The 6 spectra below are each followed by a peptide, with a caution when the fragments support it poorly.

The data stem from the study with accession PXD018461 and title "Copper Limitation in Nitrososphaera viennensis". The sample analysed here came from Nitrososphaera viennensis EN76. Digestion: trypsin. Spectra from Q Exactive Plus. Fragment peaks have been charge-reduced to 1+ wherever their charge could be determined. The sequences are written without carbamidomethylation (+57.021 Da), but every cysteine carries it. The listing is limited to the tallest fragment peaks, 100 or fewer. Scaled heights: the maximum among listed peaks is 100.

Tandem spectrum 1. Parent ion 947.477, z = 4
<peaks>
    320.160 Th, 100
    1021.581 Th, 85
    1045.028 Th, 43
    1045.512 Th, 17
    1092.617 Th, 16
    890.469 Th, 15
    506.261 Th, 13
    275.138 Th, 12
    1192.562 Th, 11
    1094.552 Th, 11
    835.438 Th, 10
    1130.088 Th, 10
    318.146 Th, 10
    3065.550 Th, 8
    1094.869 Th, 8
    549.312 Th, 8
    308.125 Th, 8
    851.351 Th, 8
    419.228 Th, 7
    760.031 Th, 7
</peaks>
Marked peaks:
549.31: y4
1021.58: y8
1092.62: y9 +A
1045.03: y18²⁺
1094.55: y19²⁺ +V
1130.09: y20²⁺ +A
320.16: b3 +GYV
419.23: b4 +V
506.26: b5 +S
890.47: y16-NH3²⁺
Putative peptide: GYVVSPGIKFGCDFAVYEQGPGIDHAPYLVQVFR with an M+1 precursor (90%)
Modifications: only the fixed ones
Matched intensity: 76%
Bond coverage: 9 of 33
Stretches of unproven order: G1-V3, P6-F14, Y17-H25, P27-V30, Q31-R34

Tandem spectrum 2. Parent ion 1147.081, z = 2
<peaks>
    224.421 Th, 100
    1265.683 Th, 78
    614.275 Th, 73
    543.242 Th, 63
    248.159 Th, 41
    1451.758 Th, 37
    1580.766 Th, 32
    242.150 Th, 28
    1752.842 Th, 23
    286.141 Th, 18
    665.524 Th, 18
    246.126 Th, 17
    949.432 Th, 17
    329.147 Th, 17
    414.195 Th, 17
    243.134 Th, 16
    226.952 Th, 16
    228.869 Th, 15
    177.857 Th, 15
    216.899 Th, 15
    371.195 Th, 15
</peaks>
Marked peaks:
248.16: y2 +TK
1265.68: y10
1451.76: y11 +W
286.14: b2 +(+43.01)-EL
414.20: b3 +Q
543.24: b4 +E
614.28: b5 +A
242.15: int LQ
329.15: int QEA
Putative peptide: (+43.01)-ELQEAVEWPLRYPDLYTK (40%)

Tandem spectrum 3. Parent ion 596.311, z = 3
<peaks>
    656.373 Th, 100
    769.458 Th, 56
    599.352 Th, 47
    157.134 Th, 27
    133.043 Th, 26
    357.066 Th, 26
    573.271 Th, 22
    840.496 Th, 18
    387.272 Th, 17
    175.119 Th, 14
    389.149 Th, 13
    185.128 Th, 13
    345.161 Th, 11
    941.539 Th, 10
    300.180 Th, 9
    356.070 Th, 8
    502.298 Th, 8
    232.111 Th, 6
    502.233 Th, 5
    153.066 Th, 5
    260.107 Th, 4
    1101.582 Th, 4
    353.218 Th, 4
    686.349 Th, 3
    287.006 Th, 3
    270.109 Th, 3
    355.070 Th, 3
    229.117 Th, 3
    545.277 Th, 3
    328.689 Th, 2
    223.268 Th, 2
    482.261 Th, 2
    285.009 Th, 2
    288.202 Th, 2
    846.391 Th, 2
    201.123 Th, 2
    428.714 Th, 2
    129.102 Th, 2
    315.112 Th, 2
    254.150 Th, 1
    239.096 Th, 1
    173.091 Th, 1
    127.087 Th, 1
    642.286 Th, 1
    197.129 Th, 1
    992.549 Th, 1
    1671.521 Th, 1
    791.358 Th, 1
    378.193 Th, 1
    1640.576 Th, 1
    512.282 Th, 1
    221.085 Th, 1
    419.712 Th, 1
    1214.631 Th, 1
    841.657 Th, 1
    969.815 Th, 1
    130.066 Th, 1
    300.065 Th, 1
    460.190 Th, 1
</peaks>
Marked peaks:
175.12: y1 +R
288.20: y2 +L
387.27: y3 +V
502.30: y4 +D
599.35: y5 +P
300.18: y5²⁺
656.37: y6 +G
328.69: y6²⁺
769.46: y7 +L
840.50: y8 +A
941.54: y9 +T
1101.58: y10 +C
185.13: b2 +AL
345.16: b3 +C
573.27: b5 +VE
686.35: b6 +I
846.39: b7 +C
157.13: a2
545.28: a5
173.09: int TA
201.12: int VE-CO
229.12: int VE
232.11: int CV-CO
260.11: int CV
270.11: int GPD
389.15: int CVE
502.23: int LCVE
133.04: imm(C(cam))
Putative peptide: ALCVEICTALGPDVLR (99%)
Modifications: only the fixed ones
Matched intensity: 84%
Bond coverage: 13 of 15
Stretches of unproven order: A1-L2, V4-E5

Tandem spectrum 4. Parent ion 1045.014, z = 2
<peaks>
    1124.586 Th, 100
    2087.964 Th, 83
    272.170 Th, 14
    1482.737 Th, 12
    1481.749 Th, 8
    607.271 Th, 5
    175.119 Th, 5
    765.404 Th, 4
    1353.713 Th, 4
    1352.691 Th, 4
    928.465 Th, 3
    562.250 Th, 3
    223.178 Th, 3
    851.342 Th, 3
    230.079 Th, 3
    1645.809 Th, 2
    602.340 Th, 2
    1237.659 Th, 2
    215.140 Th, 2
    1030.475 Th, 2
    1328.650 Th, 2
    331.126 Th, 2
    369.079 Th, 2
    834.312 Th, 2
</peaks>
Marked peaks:
175.12: y1 +R
602.34: y4 +WQL
765.40: y5 +Y
928.47: y6 +Y
1124.59: y8 +PV
1237.66: y9 +I
1352.69: y10 +D
1481.75: y11 +E
215.14: b2 +LT
607.27: b5 +DNY
851.34: b7 +ED
834.31: b7-NH3
230.08: int DN
331.13: int TDN
Putative peptide: LTDNYEDIPVYYWQLR with an M+1 precursor (90%)
Modifications: none
Matched intensity: 53%
Bond coverage: 9 of 15
Stretches of unproven order: L1-T2, D3-Y5, P9-V10, W13-L15

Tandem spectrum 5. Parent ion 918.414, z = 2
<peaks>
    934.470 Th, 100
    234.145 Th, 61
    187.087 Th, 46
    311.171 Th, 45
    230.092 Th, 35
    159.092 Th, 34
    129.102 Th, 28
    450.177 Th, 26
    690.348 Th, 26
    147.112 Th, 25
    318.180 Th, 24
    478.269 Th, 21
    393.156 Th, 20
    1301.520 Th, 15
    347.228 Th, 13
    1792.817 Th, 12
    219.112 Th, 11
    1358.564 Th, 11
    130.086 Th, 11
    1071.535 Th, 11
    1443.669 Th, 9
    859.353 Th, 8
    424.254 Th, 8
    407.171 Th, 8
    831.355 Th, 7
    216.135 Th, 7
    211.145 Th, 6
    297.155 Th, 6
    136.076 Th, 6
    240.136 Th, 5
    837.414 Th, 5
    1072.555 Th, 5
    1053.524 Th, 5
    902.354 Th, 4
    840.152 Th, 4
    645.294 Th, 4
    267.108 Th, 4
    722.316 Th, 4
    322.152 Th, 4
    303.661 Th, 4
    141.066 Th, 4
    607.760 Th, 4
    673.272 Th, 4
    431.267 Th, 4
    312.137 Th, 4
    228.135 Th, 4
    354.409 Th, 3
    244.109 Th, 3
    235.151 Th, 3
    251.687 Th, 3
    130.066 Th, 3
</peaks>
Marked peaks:
147.11: y1 +K
234.15: y2 +S
347.23: y3 +L
478.27: y4 +M
690.35: y6 +PD
837.41: y7 +F
934.47: y8 +P
1071.54: y9 +H
1443.67: y12 +GWE
230.09: b1 +(+43.01)-W
393.16: b2 +Y
450.18: b3 +G
902.35: b6 +WEH
1358.56: b10
129.10: y1-H2O
130.09: y1-NH3
216.14: y2-H2O
1053.52: y9-H2O
244.11: int GW
267.11: int EH
407.17: int YGW
136.08: imm(Y)
159.09: imm(W)
Putative peptide: (+43.01)-WYGWEHPFPDMLSK (90%)
Modifications: carbamylation on the N-terminus
Matched intensity: 65%
Bond coverage: 11 of 13
Stretches of unproven order: W4-E5, P9-D10

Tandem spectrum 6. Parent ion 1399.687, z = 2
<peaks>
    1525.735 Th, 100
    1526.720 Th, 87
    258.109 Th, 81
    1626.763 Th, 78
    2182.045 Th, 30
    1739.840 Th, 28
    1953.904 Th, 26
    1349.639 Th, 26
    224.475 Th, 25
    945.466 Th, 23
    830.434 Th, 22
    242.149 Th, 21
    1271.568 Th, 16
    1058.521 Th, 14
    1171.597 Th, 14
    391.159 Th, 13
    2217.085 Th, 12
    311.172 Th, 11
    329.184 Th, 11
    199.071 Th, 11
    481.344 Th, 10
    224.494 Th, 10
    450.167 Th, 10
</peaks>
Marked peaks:
1525.74: y14
1626.76: y15 +T
1739.84: y16 +L
2182.05: y20
242.15: b2 +LQ
329.18: b3 +S
1058.52: b10
1171.60: b11 +L
2217.09: b20
311.17: b3-H2O
258.11: int EQ
391.16: int DGFA
Putative peptide: LQSMGVDIDVLTPEQKAYLDGFAEGT with an M+1 precursor (90%)
Modifications: none
Matched intensity: 61%
Bond coverage: 7 of 25
Stretches of unproven order: L1-Q2, M4-V6, D7-V10, P13-D20, G21-T26